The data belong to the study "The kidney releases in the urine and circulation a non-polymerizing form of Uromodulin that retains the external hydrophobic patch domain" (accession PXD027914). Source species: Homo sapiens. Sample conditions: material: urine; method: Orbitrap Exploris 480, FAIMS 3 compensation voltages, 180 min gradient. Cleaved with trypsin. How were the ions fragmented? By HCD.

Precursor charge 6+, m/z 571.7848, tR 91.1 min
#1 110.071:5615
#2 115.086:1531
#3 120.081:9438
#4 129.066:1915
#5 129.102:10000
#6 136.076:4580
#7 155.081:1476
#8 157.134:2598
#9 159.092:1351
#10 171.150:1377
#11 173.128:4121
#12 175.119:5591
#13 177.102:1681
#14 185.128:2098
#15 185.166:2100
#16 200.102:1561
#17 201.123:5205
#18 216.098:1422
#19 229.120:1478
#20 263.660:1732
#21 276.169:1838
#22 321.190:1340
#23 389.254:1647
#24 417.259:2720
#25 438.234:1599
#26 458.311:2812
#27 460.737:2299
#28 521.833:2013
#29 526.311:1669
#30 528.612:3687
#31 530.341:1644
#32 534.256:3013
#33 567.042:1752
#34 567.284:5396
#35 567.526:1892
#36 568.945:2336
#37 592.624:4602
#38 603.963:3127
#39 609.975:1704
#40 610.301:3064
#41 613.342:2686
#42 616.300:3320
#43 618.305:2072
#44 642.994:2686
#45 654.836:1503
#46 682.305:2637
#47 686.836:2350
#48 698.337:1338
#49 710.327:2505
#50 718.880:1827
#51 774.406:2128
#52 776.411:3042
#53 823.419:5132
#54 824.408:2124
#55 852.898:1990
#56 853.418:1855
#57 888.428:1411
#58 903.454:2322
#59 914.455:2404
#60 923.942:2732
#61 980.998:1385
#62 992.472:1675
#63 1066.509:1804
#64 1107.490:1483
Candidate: LASHWDLPM[Oxidation]LSAGALAAGFQHKDSEYSHLTR - very high
Mods: oxidation on M9
Chemical formula: C152H229N43O46S
Theoretical neutral mass: 3424.6623 Da
Matched intensity: 58%
From protein: Atrial natriuretic peptide receptor 3 (NPR3, P17342)
Protein positions: 146-176
Organism: Homo sapiens
Labelled peaks: {"y1": 175.119, "y2": 276.169, "y3": 389.254, "y4": 526.311, "y4++": 263.660, "y5": 613.342, "y6": 776.411, "y8": 992.472, "y9": 1107.490, "y10++": 618.305, "y11++": 686.836, "y13++": 824.408, "y14++": 852.898, "y14+++": 568.945, "y15++": 888.428, "y15+++": 592.624, "y16++": 923.942, "y16+++": 616.300, "b2": 185.128, "b6": 710.327, "b7": 823.419, "b8++": 460.737, "b9++": 534.256, "b13++": 698.337, "a2": 157.134, "int. AG": 129.066, "int. LS-CO": 173.128, "int. AGA": 200.102, "int. LS": 201.123, "int. SAG": 216.098, "int. DL": 229.120, "imm. H": 110.071, "imm. F": 120.081, "imm. Y": 136.076, "imm. W": 159.092}